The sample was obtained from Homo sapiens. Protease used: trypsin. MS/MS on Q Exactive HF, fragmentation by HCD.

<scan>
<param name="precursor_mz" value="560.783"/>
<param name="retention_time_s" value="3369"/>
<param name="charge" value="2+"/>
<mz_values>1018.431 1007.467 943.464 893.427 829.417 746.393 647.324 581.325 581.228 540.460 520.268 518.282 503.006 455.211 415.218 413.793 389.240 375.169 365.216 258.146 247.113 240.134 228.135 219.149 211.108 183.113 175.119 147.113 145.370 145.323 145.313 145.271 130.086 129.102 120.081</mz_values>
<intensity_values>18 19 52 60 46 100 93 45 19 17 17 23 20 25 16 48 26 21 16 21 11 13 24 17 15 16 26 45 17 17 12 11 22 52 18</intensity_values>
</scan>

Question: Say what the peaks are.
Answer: 147.113 y1 +K, 389.240 y3 +LE, 518.282 y4 +E, 647.324 y5 +E, 746.393 y6 +V, 893.427 y7 +M[Oxidation], 1007.467 y8 +N, 228.135 b2 +IN, 375.169 b3 +M[Oxidation], 129.102 y1-H2O, 130.086 y1-NH3, 258.146 y2-H2O, 211.108 b2-NH3, 247.113 internal-M[Oxidation]V

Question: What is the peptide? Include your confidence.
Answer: INM[Oxidation]VEELEK
Assignment confidence: 99%

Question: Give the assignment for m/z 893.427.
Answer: The ion observed at m/z 893.427 is y7. It represents the last 7 residues (MVEELEK), charge 1+.